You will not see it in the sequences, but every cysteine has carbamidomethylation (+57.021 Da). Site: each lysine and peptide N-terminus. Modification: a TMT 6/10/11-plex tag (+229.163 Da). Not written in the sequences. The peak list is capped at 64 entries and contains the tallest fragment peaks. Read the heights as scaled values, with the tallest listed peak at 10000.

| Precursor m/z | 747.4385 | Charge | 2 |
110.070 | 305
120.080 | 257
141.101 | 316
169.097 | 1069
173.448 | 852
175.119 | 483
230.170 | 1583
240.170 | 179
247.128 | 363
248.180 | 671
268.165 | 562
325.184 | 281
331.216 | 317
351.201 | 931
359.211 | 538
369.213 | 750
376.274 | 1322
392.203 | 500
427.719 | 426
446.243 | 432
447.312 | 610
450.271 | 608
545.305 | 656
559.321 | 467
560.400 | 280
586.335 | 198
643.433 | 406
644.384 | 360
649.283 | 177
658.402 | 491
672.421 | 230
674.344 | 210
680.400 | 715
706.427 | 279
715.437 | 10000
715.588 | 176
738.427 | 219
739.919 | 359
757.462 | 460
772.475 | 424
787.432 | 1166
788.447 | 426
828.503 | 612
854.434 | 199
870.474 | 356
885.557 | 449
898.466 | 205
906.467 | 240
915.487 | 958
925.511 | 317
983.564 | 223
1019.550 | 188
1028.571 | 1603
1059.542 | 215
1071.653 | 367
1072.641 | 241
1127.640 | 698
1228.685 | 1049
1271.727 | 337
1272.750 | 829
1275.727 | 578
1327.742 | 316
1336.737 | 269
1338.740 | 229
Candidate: ESVLEM[+15.9949]LAK
Estimated confidence: 0.99
Modifications: oxidation on M6
Chemical formula: C60[13C]8H118N12[15N]2O20S
Calculated monoisotopic mass: 1492.8577 Da
Precursor mass error: +3.2 ppm
Backbone bonds with an ion: 8 of 8
Identified fragments:
110.070 | 305 ?
120.080 | 257 ?
141.101 | 316 ?
169.097 | 1069 ?
173.448 | 852 ?
175.119 | 483 ?
230.170 | 1583 cleaved tag
240.170 | 179 ?
247.128 | 363 ?
248.180 | 671 ?
268.165 | 562 ?
325.184 | 281 ?
331.216 | 317 a1+
351.201 | 931 ?
359.211 | 538 b1+
369.213 | 750 ?
376.274 | 1322 y1+
392.203 | 500 ?
427.719 | 426 ?
446.243 | 432 b2+
447.312 | 610 y2+
450.271 | 608 ?
545.305 | 656 b3+
559.321 | 467 y8-H2O++
560.400 | 280 y3+
586.335 | 198 ?
643.433 | 406 y4-CH4SO+
644.384 | 360 ?
649.283 | 177 ?
658.402 | 491 b4+
672.421 | 230 ?
674.344 | 210 ?
680.400 | 715 ?
706.427 | 279 ?
715.437 | 10000 prec-CH4SO++
715.588 | 176 ?
738.427 | 219 prec-H2O++
739.919 | 359 ?
757.462 | 460 ?
772.475 | 424 y5-CH4SO+
787.432 | 1166 b5+
788.447 | 426 ?
828.503 | 612 ?
854.434 | 199 ?
870.474 | 356 b6-CH4SO+
885.557 | 449 y6-CH4SO+
898.466 | 205 ?
906.467 | 240 ?
915.487 | 958 ?
925.511 | 317 ?
983.564 | 223 b7-CH4SO+
1019.550 | 188 ?
1028.571 | 1603 ?
1059.542 | 215 ?
1071.653 | 367 y8-CH4SO+
1072.641 | 241 ?
1127.640 | 698 ?
1228.685 | 1049 ?
1271.727 | 337 ?
1272.750 | 829 ?
1275.727 | 578 ?
1327.742 | 316 ?
1336.737 | 269 ?
1338.740 | 229 ?

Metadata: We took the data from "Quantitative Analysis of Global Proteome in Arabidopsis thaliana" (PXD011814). The origin of the sample is Arabidopsis thaliana. Experimental condition: material: seedling. The proteins had been digested by trypsin. Which instrument and fragmentation? Q Exactive and HCD.